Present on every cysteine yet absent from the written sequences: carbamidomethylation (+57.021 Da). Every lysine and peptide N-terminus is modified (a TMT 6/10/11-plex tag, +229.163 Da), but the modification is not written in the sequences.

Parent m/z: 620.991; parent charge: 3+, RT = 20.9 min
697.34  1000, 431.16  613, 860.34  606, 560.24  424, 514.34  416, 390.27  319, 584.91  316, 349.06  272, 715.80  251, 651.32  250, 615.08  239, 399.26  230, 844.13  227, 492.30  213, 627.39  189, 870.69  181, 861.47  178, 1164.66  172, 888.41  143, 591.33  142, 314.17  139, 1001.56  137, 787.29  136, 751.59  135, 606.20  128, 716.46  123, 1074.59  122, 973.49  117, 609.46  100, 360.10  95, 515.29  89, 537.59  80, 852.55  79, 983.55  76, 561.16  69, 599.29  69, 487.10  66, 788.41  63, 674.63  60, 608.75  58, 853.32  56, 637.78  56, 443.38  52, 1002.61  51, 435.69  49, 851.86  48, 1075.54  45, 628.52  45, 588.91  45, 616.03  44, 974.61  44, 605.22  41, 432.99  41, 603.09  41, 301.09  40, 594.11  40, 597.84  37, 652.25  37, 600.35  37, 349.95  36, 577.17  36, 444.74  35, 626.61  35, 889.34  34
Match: AAAALCTLYHEAGQR, probability 99%
Formula: C77[13C]4H130N23[15N]O24S; Bonds covered: 12 of 14; Species: Homo sapiens; Order taken from the database: G13-Q14
Marked peaks:
697.34  1000 "y6", 431.16  613 "y4", 860.34  606 "y7", 560.24  424 "y5", 514.34  416 "b4", 390.27  319 "none", 584.91  316 "none", 349.06  272 "y6^2+", 715.80  251 "b11^2+", 651.32  250 "b10^2+", 615.08  239 "precursor-H2O^3+", 399.26  230 "none", 844.13  227 "b14^2+", 492.30  213 "b8-H2O^2+", 627.39  189 "b5", 870.69  181 "none", 861.47  178 "y7 M+1", 1164.66  172 "b9", 888.41  143 "b7", 591.33  142 "none", 314.17  139 "b5^2+", 1001.56  137 "b8", 787.29  136 "b6", 751.59  135 "b12^2+", 606.20  128 "none", 716.46  123 "none", 1074.59  122 "y9", 973.49  117 "y8", 609.46  100 "b5-H2O or y10-NH3^2+", 360.10  95 "y3", 515.29  89 "b4 M+1", 537.59  80 "none", 852.55  79 "none", 983.55  76 "b8-H2O", 561.16  69 "y5 M+1", 599.29  69 "none", 487.10  66 "none", 788.41  63 "b6 M+1", 674.63  60 "none", 608.75  58 "y10-H2O^2+", 853.32  56 "none", 637.78  56 "none", 443.38  52 "b3", 1002.61  51 "b8 M+1", 435.69  49 "b7-H2O^2+", 851.86  48 "none", 1075.54  45 "y9 M+1", 628.52  45 "b5 M+1", 588.91  45 "none", 616.03  44 "none", 974.61  44 "y8 M+1", 605.22  41 "none", 432.99  41 "none", 603.09  41 "none", 301.09  40 "b1", 594.11  40 "none", 597.84  37 "none", 652.25  37 "none", 600.35  37 "none", 349.95  36 "none", 577.17  36 "none", 444.74  35 "b7^2+", 626.61  35 "none", 889.34  34 "b7 M+1"

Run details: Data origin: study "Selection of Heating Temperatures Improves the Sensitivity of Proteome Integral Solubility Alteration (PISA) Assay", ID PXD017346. The sample was sourced from Homo sapiens. Sample conditions: material: cell line lysate. Enzyme used for proteolysis: trypsin. The mass spectrometer used was Orbitrap Fusion, with CID as the fragmentation method. Fragment masses are of low resolution, good to about 0.5 m/z.